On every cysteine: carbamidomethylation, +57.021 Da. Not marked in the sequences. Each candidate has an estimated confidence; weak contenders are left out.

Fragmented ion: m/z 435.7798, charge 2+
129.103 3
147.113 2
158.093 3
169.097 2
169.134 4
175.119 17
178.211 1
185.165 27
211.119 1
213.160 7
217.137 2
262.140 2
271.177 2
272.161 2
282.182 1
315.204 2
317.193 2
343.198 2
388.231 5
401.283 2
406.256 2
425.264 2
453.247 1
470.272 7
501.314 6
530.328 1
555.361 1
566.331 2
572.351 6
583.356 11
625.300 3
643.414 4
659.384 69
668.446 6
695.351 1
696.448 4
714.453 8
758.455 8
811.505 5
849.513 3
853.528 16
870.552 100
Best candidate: RAIELIR (90%); RALELLR (5%); RALEILR (5%)
Formula: C38H71N13O10 | Precursor error: +0.4 ppm | Explained intensity: 48% | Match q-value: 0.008 | Measured neutral mass: 869.545 Da | Stretches of unproven order: none
Annotated peaks for the leading candidate: {"175.119": "y1", "401.283": "y3", "530.328": "y4", "643.414": "y5", "714.453": "y6", "470.272": "b4", "583.356": "b5", "696.448": "b6", "158.093": "y1-NH3", "271.177": "y2-NH3", "211.119": "b2-NH3", "453.247": "b4-NH3", "566.331": "b5-NH3", "555.361": "a5", "668.446": "a6", "870.552": "parent"}

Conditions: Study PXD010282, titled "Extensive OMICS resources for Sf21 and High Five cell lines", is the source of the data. Species listed for the study: Spodoptera frugiperda and Trichoplusia ni. The protease here was trypsin. Charge deconvolution was applied to those fragments whose charge was readable.